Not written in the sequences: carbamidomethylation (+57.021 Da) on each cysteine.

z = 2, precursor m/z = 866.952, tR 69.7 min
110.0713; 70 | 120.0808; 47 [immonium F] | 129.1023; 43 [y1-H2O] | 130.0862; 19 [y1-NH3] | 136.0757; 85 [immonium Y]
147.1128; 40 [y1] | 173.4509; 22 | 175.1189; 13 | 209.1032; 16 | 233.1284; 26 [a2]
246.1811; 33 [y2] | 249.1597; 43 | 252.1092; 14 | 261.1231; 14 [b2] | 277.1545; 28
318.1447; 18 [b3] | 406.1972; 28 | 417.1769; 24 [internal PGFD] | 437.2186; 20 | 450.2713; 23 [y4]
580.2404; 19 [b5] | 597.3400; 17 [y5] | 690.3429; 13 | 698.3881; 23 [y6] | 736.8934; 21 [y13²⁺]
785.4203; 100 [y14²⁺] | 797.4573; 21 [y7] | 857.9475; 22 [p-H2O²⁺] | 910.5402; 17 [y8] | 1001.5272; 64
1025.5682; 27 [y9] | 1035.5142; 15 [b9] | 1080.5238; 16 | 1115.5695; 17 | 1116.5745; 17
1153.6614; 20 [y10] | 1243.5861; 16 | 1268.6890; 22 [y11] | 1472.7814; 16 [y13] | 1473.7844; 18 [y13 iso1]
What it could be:
* YPGFDKDIVTFGFVK (confidence 0.99)
Modifications: none; Molecular formula: C85H121N17O22; Explained intensity: 65%; Bond coverage: 13 of 14; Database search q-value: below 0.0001; Source protein: Iron-sulfur cluster carrier protein (SMUL_2402, A0AA86AQ77); Position in protein: 16-30; Measured neutral mass: 1731.889 Da

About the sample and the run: Species in the dataset: Sulfurospirillum multivorans and Sulfurospirillum cavolei NBRC 109482. The sample: material: cells; extract: crude extract, short SDS gel cleanup. Digestion: trypsin. Acquisition details: instrument Orbitrap Fusion, fragmentation HCD.